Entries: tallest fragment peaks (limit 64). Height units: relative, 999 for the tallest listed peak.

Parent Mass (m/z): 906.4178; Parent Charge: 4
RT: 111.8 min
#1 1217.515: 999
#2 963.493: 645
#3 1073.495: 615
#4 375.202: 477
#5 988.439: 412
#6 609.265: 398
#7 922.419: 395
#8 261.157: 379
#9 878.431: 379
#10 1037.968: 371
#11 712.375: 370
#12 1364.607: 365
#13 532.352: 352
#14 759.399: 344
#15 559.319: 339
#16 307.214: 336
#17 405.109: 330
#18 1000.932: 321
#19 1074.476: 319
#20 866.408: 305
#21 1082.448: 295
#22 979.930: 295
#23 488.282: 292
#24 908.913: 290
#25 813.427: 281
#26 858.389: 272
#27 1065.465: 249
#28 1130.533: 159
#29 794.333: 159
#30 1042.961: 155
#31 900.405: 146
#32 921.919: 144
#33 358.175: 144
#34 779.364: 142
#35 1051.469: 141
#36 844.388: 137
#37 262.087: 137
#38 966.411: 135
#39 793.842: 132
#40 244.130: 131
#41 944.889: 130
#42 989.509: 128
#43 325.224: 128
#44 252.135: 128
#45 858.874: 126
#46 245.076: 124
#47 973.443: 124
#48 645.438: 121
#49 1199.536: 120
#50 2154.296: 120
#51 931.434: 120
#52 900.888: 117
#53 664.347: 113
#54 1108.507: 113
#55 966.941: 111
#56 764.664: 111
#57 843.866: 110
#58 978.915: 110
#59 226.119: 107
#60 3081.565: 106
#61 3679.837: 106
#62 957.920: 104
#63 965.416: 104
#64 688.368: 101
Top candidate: KPVNSWTC[Carbamidomethyl]EDFLAVDESFQPTAVGFAEALNNK, carrying a calcium ion in place of two protons (+37.947 Da) at an undetermined site
Assignment confidence: 90%
Observed mass: 3621.642 Da
Assignments: 261.16: y2; 375.20: y3; 488.28: y4; 559.32: y5; 688.37: y6; 759.40: y7; 963.49: y9; 988.44: y18++; 1037.97: y19++; 1073.50: y20++; 325.22: b3; 712.38: b6; 813.43: b7; 973.44: b8; 1217.52: b10; 609.27: b10++; 1364.61: b11; 900.89: b15++; 965.42: b16++; 1082.45: b18++; 244.13: y2-NH3; 358.18: y3-NH3; 979.93: y18-NH3++; 307.21: b3-H2O; 1199.54: b10-H2O; 226.12: int QP; 245.08: int ED; 262.09: int TC[Carbamidomethyl]; 405.11: int C[Carbamidomethyl]ED

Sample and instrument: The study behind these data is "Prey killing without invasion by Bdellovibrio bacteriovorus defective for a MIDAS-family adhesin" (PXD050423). Urea denaturation, TCEP reduction, chloroacetamide alkylation, LysC and trypsin digestion, C18 stage-tip desalting; nanoLC (C18, 120 min gradient) on Q Exactive, DDA, HCD. The sample: organism: Escherichia coli prey with Bdellovibrio bacteriovorus predator; strain: B. bacteriovorus HD100 Δbd0875 on E. coli S17-1; material: empty bdelloplasts enriched by Percoll gradient; genotype: predator deletion of bd0875 (MIDAS adhesin). The sample was digested using trypsin. The instrument in this experiment was Q Exactive; ions were fragmented by HCD.